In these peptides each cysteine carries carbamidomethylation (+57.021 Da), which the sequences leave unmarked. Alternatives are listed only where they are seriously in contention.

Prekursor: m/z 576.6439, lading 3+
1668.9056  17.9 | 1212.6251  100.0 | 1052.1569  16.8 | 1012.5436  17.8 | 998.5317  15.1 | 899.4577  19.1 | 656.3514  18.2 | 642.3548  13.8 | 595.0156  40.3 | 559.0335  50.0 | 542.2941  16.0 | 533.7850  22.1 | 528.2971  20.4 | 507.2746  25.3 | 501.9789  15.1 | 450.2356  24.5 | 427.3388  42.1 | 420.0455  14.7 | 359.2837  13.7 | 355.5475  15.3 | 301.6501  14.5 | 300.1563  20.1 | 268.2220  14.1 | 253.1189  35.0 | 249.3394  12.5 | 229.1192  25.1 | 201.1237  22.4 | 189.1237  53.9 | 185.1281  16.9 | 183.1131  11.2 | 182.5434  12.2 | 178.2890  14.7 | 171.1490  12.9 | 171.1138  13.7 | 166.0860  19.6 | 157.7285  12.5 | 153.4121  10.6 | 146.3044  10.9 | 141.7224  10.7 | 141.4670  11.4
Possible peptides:
* KAKNAQEELAEVVEGL | 90%
PTMs: none
Chemical formula: C74H126N20O27
Matched intensity: 36%
Backbone bonds with an ion: 6 of 15
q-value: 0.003
Organism: Caenorhabditis elegans
Measured neutral mass: 1726.910 Da
Order taken from the database: K1-E8, V13-E14, G15-L16
Peak identities:
1668.9056  17.9 n/a | 1212.6251  100.0 b11 | 1052.1569  16.8 n/a | 1012.5436  17.8 b9 | 998.5317  15.1 n/a | 899.4577  19.1 b8 | 656.3514  18.2 b12(2+) | 642.3548  13.8 n/a | 595.0156  40.3 n/a | 559.0335  50.0 n/a | 542.2941  16.0 b10(2+) | 533.7850  22.1 b10-NH3(2+) | 528.2971  20.4 n/a | 507.2746  25.3 n/a | 501.9789  15.1 n/a | 450.2356  24.5 b8(2+) | 427.3388  42.1 n/a | 420.0455  14.7 n/a | 359.2837  13.7 n/a | 355.5475  15.3 n/a | 301.6501  14.5 n/a | 300.1563  20.1 y3-H2O | 268.2220  14.1 n/a | 253.1189  35.0 n/a | 249.3394  12.5 n/a | 229.1192  25.1 n/a | 201.1237  22.4 n/a | 189.1237  53.9 y2 | 185.1281  16.9 n/a | 183.1131  11.2 b2-NH3 | 182.5434  12.2 n/a | 178.2890  14.7 n/a | 171.1490  12.9 n/a | 171.1138  13.7 y2-H2O | 166.0860  19.6 n/a | 157.7285  12.5 n/a | 153.4121  10.6 n/a | 146.3044  10.9 n/a | 141.7224  10.7 n/a | 141.4670  11.4 n/a

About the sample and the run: Source organism: Caenorhabditis elegans. Sample details: strain: syp-4::ha(ie29); gfp::cosa-1(meIs8); genotype: HA-tagged SYP-4, GFP-tagged COSA-1; material: meiotic nuclei from germline; time: young adult (48 hours after L1); medium: peptone-enriched nematode growth medium with E. coli OP50; treatment: bait: anti-HA antibody (SYP-4::HA); extract: anti-HA immunoprecipitation, in-gel digestion. Digestion protease: chymotrypsin.